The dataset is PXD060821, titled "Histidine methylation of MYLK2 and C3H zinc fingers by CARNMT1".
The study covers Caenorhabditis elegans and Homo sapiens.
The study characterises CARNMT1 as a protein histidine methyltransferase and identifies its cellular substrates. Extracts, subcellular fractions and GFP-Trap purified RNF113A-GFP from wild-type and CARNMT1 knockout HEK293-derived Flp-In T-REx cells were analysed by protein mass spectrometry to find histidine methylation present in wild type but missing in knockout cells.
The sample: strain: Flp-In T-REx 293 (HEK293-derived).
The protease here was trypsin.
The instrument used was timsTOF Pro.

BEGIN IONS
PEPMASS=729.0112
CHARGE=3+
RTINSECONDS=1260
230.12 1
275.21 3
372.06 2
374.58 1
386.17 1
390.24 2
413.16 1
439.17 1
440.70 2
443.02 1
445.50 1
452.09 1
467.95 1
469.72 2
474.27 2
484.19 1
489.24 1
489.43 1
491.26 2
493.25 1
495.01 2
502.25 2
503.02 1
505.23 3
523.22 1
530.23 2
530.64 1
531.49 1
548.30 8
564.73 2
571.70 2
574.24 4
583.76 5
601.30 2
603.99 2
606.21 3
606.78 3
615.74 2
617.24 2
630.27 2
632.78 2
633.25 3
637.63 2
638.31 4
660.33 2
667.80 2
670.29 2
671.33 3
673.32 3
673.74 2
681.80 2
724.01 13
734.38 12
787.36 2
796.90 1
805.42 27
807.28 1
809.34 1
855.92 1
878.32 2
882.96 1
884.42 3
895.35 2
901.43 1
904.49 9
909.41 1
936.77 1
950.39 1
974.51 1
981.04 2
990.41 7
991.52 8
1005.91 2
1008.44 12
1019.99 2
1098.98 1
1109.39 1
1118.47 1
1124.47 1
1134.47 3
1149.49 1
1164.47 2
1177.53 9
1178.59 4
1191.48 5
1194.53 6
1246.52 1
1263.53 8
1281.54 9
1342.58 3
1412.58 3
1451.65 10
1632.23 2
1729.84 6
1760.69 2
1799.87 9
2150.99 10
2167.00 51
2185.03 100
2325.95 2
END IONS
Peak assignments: 2185.03 is p; 805.42 is y7; 734.38 is y6; 1008.44 is b9; 1451.65 is b13; 904.49 is y8; 1799.87 is y16; 1281.54 is b11; 1263.53 is b11-H2O; 991.52 is y9; 548.30 is y5; 1194.53 is b10; 681.80 is b12-H2O++; 878.32 is b8-NH3; 895.35 is b8; 1019.99 is y18-H2O++; 855.92 is y15-H2O++; 230.12 is a2; 439.17 is b8-H2O++; 386.17 is b3; 807.28 is b7-NH3
Putative peptide: QEQAHDDAIWSVAWGTN(+0.98)KK - fair, 65%